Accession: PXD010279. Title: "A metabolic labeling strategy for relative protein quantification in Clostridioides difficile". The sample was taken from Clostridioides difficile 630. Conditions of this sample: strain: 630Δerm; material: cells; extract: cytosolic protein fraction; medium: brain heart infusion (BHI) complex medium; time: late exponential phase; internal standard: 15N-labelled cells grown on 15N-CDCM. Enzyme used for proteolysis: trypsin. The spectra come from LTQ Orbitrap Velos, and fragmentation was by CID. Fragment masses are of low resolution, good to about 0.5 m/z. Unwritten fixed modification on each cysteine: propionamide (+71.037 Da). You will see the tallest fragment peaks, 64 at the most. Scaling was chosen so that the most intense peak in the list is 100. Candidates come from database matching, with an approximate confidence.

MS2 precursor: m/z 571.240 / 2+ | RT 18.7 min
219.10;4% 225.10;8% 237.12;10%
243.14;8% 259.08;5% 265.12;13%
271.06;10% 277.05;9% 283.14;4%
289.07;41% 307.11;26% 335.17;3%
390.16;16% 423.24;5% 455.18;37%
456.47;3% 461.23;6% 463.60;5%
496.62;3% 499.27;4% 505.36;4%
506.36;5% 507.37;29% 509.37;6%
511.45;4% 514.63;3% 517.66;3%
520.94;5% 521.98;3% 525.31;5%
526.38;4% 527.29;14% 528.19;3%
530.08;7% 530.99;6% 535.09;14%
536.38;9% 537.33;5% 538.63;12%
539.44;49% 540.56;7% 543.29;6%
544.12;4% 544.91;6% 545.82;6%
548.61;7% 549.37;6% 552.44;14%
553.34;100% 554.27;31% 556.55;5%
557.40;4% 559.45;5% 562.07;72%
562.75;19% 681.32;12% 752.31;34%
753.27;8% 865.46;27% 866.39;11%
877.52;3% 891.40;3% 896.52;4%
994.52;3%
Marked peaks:
552.44	y4
681.32	y5 +E
752.31	y6 +A
865.46	y7 +L
994.52	y8 +E
277.05	b2 +M(ox)E
390.16	b3 +L
461.23	b4 +A
866.39	b7 +EM(ox)E
562.07	parent-H2O 2+
753.27	y6 iso1
Plausible peptides:
* M(ox)ELAEM(ox)EEK 0.99
PTMs: oxidation on M1 and oxidation on M6 | Chemical formula: C45H76N10O20S2 | Monoisotopic mass: 1140.4679 Da | Bonds covered: 6 of 8 | Species: Clostridioides difficile | Observed mass: 1140.465 Da